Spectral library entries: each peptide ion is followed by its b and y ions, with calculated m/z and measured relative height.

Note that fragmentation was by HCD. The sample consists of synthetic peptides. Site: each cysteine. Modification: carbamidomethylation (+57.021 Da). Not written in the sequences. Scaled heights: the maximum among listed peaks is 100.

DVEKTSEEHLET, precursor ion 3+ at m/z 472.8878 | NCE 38
120.0655/100% (y(1))
215.1026/41% (b(2))
499.2511/15% (y(4))
528.2357/20% (b(9)^2)
537.2591/8% (y(9)^2)
573.2878/7% (b(5))
628.2937/6% (y(5))
844.3683/12% (y(7))
918.4051/15% (b(8))
945.4160/18% (y(8))

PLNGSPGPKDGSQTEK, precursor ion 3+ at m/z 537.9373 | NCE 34
147.1128/32% (y(1))
211.1441/26% (b(2))
276.1554/10% (y(2))
325.1870/7% (b(3))
377.2031/13% (y(3))
382.2085/3% (b(4))
469.2405/6% (b(5))
495.2485/11% (y(9)^2)
523.7593/6% (y(10)^2)
572.2856/90% (y(11)^2)
615.8017/17% (y(12)^2)
644.3124/29% (y(13)^2)
649.3151/20% (y(6))
701.3339/100% (y(14)^2)
757.8759/74% (y(15)^2)
764.3421/19% (y(7))
892.4371/6% (y(8))
989.4898/13% (y(9))
1046.5112/9% (y(10))
1143.5641/34% (y(11))

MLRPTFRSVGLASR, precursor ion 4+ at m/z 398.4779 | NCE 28
167.0977/1% (y(3)^2)
175.1190/4% (y(1))
201.1201/1% (b(3)^2)
223.6397/1% (y(4)^2)
262.1510/8% (y(2))
333.1881/18% (y(3))
382.5464/1% (b(10)^3)
397.5595/1% (y(11)^3)
401.2329/1% (b(3))
423.2512/1% (y(8)^2)
443.9202/1% (b(12)^3)
446.2722/2% (y(4))
449.5932/14% (y(12)^3)
451.7551/1% (b(7)^2)
487.2879/100% (y(13)^3)
495.2711/2% (b(8)^2)
496.7854/2% (y(9)^2)
503.2936/3% (y(5))
544.8053/1% (b(9)^2)
547.3093/2% (y(10)^2)
573.3160/33% (b(10)^2)
595.8356/11% (y(11)^2)
602.3621/1% (y(6))
629.8581/6% (b(11)^2)
665.3766/1% (b(12)^2)
689.3940/1% (y(7))

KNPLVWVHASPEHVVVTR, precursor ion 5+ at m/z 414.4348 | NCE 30
175.1190/82% (y(1))
276.1666/8% (y(2))
340.1979/54% (b(3))
355.7190/26% (y(6)^2)
375.2350/25% (y(3))
411.2229/84% (y(11)^3)
444.2457/22% (y(12)^3)
453.2820/50% (b(4))
468.7667/31% (y(8)^2)
474.3035/100% (y(4))
506.2722/36% (y(13)^3)
512.2827/26% (y(9)^2)
539.2950/39% (y(14)^3)
547.8013/27% (y(10)^2)
573.3719/48% (y(5))
616.3307/68% (y(11)^2)
665.8649/21% (y(12)^2)
710.4308/13% (y(6))
839.4734/8% (y(7))
936.5261/17% (y(8))
1023.5582/18% (y(9))
1094.5953/8% (y(10))

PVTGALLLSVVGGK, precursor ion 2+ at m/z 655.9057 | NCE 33
147.1128/18% (y(1))
197.1284/79% (b(2))
204.1343/10% (y(2))
261.1557/26% (y(3))
298.1761/31% (b(3))
355.1976/12% (b(4))
360.2242/19% (y(4))
426.2347/20% (b(5))
459.2926/10% (y(5))
539.3188/15% (b(6))
546.3246/29% (y(6))
652.4028/12% (b(7))
659.4086/27% (y(7))
772.4927/30% (y(8))
885.5768/24% (y(9))
956.6139/10% (y(10))
1013.6354/34% (y(11))
1114.6830/100% (y(12))
1213.7515/15% (y(13))

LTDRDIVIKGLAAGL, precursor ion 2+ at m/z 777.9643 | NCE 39
132.1019/15% (y(1))
189.1234/31% (y(2))
215.1390/8% (b(2))
260.1605/9% (y(3))
331.1976/2% (y(4))
486.2671/9% (b(4))
556.3271/36% (b(10)^2)
601.2940/41% (b(5))
612.8691/5% (b(11)^2)
629.3981/7% (y(7))
648.3877/2% (b(12)^2)
714.3781/43% (b(6))
813.4465/100% (b(7))
926.5306/72% (b(8))
1054.6255/20% (b(9))
1111.6470/10% (b(10))

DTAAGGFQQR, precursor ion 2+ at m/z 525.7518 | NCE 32
175.1190/6% (y(1))
217.0819/16% (b(2))
288.1190/19% (b(3))
303.1775/5% (y(2))
318.1666/1% (y(5)^2)
346.6774/3% (y(6)^2)
359.1561/5% (b(4))
382.1959/3% (y(7)^2)
416.1776/1% (b(5))
417.7145/1% (y(8)^2)
431.2361/9% (y(3))
468.2383/1% (y(9)^2)
473.1991/1% (b(6))
578.3045/8% (y(4))
620.2675/1% (b(7))
635.3260/22% (y(5))
692.3475/100% (y(6))
763.3846/59% (y(7))
834.4217/31% (y(8))

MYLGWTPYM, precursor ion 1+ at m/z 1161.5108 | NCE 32
150.0583/3% (y(1))
295.1111/73% (b(2))
313.1216/62% (y(2))
408.1952/18% (b(3))
410.1744/100% (y(3))
465.2166/20% (b(4))
511.2221/40% (y(4))
651.2960/11% (b(5))
752.3436/32% (b(6))
849.3964/2% (b(7))

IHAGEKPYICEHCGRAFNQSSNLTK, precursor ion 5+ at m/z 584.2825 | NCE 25
147.1128/7% (y(1))
248.1605/4% (y(2))
251.1503/34% (b(2))
318.6768/2% (b(6)^2)
322.1874/8% (b(3))
367.2032/2% (b(7)^2)
479.2311/4% (b(12)^3)
508.2514/7% (b(5))
532.5746/2% (b(13)^3)
540.5951/2% (y(14)^3)
585.2922/100% (b(10)^2)
649.3515/8% (y(6))
649.8135/13% (b(11)^2)
661.8442/5% (y(12)^2)
674.6475/7% (y(17)^3)
714.3317/5% (b(18)^3)
718.3430/3% (b(12)^2)
729.0020/6% (y(18)^3)
741.8596/8% (y(13)^2)
757.0178/3% (b(19)^3)
761.3529/22% (y(19)^3)
853.0535/8% (b(22)^3)

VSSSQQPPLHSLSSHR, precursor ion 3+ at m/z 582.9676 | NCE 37
175.1190/22% (y(1))
187.1077/14% (b(2))
312.1779/8% (y(2))
412.2121/16% (y(7)^2)
468.7541/2% (y(8)^2)
486.2419/8% (y(4))
517.2805/18% (y(9)^2)
565.8069/100% (y(10)^2)
599.3260/4% (y(5))
686.3580/33% (y(6))
737.3815/3% (y(13)^2)
780.8975/3% (y(14)^2)
823.4169/21% (y(7))
824.4135/12% (y(15)^2)
936.5010/7% (y(8))
1033.5537/37% (y(9))
1130.6066/63% (y(10))
1258.6650/3% (y(11))

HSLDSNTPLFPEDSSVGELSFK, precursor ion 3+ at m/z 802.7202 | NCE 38
147.1128/44% (y(1))
225.0982/53% (b(2))
294.1812/42% (y(2))
338.1823/20% (b(3))
378.1696/19% (b(7)^2)
381.2133/33% (y(3))
453.2092/44% (b(4))
494.2973/31% (y(4))
540.2413/20% (b(5))
623.3399/9% (y(5))
647.8117/9% (y(12)^2)
654.2842/47% (b(6))
680.3614/63% (y(6))
727.3333/17% (b(13)^2)
755.3318/100% (b(7))
779.4298/28% (y(7))
852.3846/13% (b(8))
866.4618/17% (y(8))
953.4938/23% (y(9))
965.4687/33% (b(9))
1068.5208/37% (y(10))
1112.5371/14% (b(10))
1197.5634/20% (y(11))
1294.6161/37% (y(12))

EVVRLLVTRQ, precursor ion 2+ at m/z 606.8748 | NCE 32
147.0764/30% (y(1))
229.1183/25% (b(2))
303.1775/6% (y(2))
328.1867/3% (b(3))
404.2252/13% (y(3))
443.2851/6% (y(7)^2)
484.2878/21% (b(4))
492.8193/4% (y(8)^2)
503.2936/27% (y(4))
533.8402/100% (b(9)^2)
542.3535/61% (y(9)^2)
597.3719/6% (b(5))
616.3777/33% (y(5))
710.4559/22% (b(6))
729.4617/44% (y(6))
809.5244/39% (b(7))
910.5720/21% (b(8))